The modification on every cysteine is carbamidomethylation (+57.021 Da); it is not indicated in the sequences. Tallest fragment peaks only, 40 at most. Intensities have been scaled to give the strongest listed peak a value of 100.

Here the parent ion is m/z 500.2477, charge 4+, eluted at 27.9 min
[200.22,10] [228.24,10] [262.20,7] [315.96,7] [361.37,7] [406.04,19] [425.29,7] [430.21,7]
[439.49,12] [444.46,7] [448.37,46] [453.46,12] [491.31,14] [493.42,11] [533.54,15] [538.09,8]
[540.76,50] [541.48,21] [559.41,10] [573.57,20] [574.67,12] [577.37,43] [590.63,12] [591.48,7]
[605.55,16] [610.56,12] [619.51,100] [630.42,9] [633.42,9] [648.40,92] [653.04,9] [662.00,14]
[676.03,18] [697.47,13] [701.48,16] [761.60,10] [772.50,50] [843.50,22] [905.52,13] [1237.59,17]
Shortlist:
- KGIGHPDSICDGIAESVSR 99%
Modified residues: only the fixed ones
Chemical formula: C82H136N26O30S
Calculated mass: 1996.9636 Da
Precursor mass error: -1.0 ppm
Explained intensity: 55%
Backbone bonds with an ion: 9 of 18
Observed mass: 1996.962 Da
Peak labels: [(262.20, "y2+"), (361.37, "y3+"), (430.21, "y4-H2O+"), (444.46, "b9-H2O++"), (448.37, "y4+"), (453.46, "b9++"), (493.42, "b5+"), (533.54, "b10++"), (559.41, "y5-H2O+"), (577.37, "y5+"), (610.56, "b12-H2O++"), (619.51, "b12++"), (630.42, "y6-H2O+"), (648.40, "y6+"), (676.03, "b13++"), (761.60, "y7+"), (905.52, "b9+"), (1237.59, "b12+")]

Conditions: Protein cleavage by trypsin. Spectra from Orbitrap Fusion Lumos. Low-resolution MS/MS; allow 0.5 m/z on fragment masses.